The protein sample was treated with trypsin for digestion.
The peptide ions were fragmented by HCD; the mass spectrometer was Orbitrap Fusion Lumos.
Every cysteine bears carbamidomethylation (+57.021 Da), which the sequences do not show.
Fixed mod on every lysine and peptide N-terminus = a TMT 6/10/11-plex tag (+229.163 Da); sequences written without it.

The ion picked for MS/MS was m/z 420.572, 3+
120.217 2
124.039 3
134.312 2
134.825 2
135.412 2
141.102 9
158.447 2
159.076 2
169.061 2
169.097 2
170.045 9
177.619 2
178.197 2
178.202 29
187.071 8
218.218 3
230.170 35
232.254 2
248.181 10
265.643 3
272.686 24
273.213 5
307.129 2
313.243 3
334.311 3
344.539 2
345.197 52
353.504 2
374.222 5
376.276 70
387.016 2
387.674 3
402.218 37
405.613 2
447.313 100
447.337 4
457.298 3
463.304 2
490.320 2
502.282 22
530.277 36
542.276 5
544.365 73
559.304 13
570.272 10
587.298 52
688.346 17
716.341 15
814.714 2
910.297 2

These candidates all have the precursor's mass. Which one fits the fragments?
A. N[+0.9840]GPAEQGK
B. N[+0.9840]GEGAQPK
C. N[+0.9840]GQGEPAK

Which one? C, N[+0.9840]GQGEPAK. Matches (b and y ions) = 3 for A, 3 for B and 9 for C.

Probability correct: 0.99
Peaks accounted for: {"y_1": 376.276, "y_2": 447.313, "y_3": 544.365, "y_3^2": 272.686, "b_1": 345.197, "b_2": 402.218, "b_3": 530.277, "b_4": 587.298, "b_5": 716.341, "b_4-NH3": 570.272, "a_2": 374.222, "a_3": 502.282, "a_4": 559.304, "a_5": 688.346, "internal PA-CO": 141.102, "internal GE-CO": 159.076, "internal GE-H2O": 169.061, "internal PA": 169.097, "internal GE": 187.071, "whole tag": 230.170}